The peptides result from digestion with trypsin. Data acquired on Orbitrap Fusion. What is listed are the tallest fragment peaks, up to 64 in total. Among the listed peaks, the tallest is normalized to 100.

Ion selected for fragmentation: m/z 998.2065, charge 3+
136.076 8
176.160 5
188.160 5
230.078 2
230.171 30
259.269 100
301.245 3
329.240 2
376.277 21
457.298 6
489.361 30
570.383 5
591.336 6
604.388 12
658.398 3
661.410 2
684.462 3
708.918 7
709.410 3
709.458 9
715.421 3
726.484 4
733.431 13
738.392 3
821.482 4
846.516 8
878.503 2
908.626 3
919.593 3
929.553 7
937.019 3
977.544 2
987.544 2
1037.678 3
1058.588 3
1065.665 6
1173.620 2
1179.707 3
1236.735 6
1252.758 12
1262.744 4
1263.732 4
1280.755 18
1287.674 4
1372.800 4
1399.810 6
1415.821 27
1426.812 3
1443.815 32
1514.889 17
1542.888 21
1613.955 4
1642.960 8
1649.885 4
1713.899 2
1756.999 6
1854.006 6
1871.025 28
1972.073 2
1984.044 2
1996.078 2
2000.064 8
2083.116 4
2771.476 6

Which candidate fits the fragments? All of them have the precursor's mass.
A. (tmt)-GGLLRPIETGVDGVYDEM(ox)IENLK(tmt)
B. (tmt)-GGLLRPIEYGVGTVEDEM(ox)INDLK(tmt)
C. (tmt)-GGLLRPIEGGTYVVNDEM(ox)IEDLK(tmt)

Chosen: C ((tmt)-GGLLRPIEGGTYVVNDEM(ox)IEDLK(tmt)). In terms of matched b and y ions, the counts are 7 for A, 9 for B and 17 for C.

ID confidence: 99%
Fragment matches: 136.076 (Y immonium) | 230.078 (int ND) | 230.171 (cleaved tag) | 376.277 (y1) | 457.298 (b3) | 489.361 (y2) | 570.383 (b4) | 604.388 (y3) | 709.458 (b5-NH3) | 715.421 (y4-H2O) | 726.484 (b5) | 733.431 (y4) | 821.482 (b14^2) | 846.516 (y5) | 878.503 (b15^2) | 919.593 (b7-NH3) | 929.553 (y6-CH4SO) | 1065.665 (b8) | 1173.620 (y8-CH4SO) | 1179.707 (b10) | 1252.758 (a11) | 1262.744 (b11-H2O) | 1263.732 (b11-NH3) | 1280.755 (b11) | 1287.674 (y9-CH4SO) | 1415.821 (a12) | 1443.815 (b12) | 1514.889 (a13) | 1542.888 (b13) | 1854.006 (b16-NH3) | 1871.025 (b16) | 1972.073 (a17) | 2000.064 (b17) | 2083.116 (b18-CH4SO)